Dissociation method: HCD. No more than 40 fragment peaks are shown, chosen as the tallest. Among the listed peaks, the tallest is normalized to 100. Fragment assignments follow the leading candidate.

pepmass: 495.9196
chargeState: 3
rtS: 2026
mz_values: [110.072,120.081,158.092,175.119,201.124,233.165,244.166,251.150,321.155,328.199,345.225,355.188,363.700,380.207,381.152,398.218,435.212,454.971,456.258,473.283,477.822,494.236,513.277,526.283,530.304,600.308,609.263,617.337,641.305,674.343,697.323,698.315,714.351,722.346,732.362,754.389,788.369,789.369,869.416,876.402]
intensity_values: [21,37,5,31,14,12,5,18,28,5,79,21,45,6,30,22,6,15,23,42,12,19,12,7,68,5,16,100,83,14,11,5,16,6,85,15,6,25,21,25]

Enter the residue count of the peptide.
Its length is 13 residues.

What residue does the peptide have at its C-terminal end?
Arginine, i.e. R.

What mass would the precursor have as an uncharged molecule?
Neutral mass: 1484.737 Da; formula: (m/z − 1.00728) × 3.

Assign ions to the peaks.
175.119 y1; 345.225 y3; 473.283 y4; 530.304 y5; 617.337 y6; 732.362 y7; 398.218 b3; 526.283 b4; 641.305 b5; 321.155 b5^2+; 754.389 b6; 869.416 b7; 435.212 b7^2+; 158.092 y1-17; 328.199 y3-17; 456.258 y4-17; 513.277 y5-17; 600.308 y6-17; 714.351 y7-18; 380.207 b3-18; 233.165 a2; 251.150 int(LH); 381.152 int(HQD); 494.236 int(LHQD); 110.072 imm. H; 120.081 imm. F

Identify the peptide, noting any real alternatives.
FLHQDIDSGQGIR
Conf.: 0.90
Competing matches: -

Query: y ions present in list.
y1, y3, y4, y5, y6 and y7.

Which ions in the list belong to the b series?
b3, b4, b5, b6 and b7.

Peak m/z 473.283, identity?
m/z 473.283 represents y4, namely the last 4 residues (QGIR), charge 1+.

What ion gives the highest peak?
The ion y6 accounts for m/z 617.337: the last 6 residues (SGQGIR), charge 1+.